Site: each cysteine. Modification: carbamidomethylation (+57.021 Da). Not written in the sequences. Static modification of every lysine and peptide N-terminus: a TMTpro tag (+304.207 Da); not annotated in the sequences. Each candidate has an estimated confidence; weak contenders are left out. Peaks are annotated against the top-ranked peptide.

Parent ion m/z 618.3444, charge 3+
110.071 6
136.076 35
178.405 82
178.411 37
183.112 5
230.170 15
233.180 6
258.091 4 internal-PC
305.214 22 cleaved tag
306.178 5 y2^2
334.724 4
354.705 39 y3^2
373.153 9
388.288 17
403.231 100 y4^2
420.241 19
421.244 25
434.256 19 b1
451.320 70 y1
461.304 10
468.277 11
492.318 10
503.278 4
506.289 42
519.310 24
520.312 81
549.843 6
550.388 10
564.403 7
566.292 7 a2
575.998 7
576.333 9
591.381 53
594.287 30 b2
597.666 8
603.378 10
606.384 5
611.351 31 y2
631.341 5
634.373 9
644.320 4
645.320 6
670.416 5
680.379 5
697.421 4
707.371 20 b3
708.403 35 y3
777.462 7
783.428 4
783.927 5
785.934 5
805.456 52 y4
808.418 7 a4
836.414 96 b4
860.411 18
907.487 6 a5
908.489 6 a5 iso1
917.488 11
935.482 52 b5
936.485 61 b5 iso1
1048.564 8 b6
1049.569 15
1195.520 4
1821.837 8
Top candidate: ECLEVIPPCK
Posterior probability: 99%
Next best: -
Modifications: only the fixed ones; Molecular formula: C69[13C]14H139N15[15N]4O23S2; Error: +1.6 ppm; Share of listed intensity explained: 50%; Cleavages seen: 9 of 9; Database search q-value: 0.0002; Protein: Guanine nucleotide exchange factor VAV2 (VAV2, P52735); Protein's organism: Homo sapiens; Observed mass: 1852.011 Da; Residues the ladder does not order: none

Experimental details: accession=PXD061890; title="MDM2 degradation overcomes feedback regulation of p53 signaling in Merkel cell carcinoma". Organism(s): Homo sapiens. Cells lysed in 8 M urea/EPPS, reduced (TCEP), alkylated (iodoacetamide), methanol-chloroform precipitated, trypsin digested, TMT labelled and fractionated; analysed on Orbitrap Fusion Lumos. Digested with trypsin. Setup: Orbitrap Fusion Lumos, HCD.